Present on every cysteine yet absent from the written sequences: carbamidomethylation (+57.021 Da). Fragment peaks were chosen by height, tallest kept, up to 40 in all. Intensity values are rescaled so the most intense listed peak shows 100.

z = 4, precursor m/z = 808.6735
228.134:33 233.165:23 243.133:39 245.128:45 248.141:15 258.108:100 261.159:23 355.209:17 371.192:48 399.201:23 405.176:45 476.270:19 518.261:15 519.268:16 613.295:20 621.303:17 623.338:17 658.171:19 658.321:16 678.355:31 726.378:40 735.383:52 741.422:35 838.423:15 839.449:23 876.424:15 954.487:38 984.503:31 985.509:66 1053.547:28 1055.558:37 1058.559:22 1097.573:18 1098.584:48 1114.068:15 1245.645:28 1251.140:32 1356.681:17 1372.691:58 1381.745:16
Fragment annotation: 258.108 is b3; 355.209 is y3; 405.176 is b4; 518.261 is b5; 613.295 is y5; 726.378 is y6; 839.449 is y7; 954.487 is y8; 1053.547 is y9; 1114.068 is y20-NH3(2+); 1251.140 is y23(2+); 1372.691 is b14; 1381.745 is y12
Leading candidate: DAAFLNVGSLELAANHNITQVVDILEEHAK (90%)
Mods: none; Matched intensity: 37%; Bonds covered: 12 of 29; Species: Caenorhabditis elegans; Residues the ladder does not order: D1-A3, N6-V7, G8-A14, N15-I18, T19-V21, H28-K30

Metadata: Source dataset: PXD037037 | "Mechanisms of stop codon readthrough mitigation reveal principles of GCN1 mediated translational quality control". Organisms in this study: Caenorhabditis elegans and Homo sapiens. Proteins were subjected to digestion with trypsin. Note that the data were acquired on Q Exactive HF with HCD fragmentation.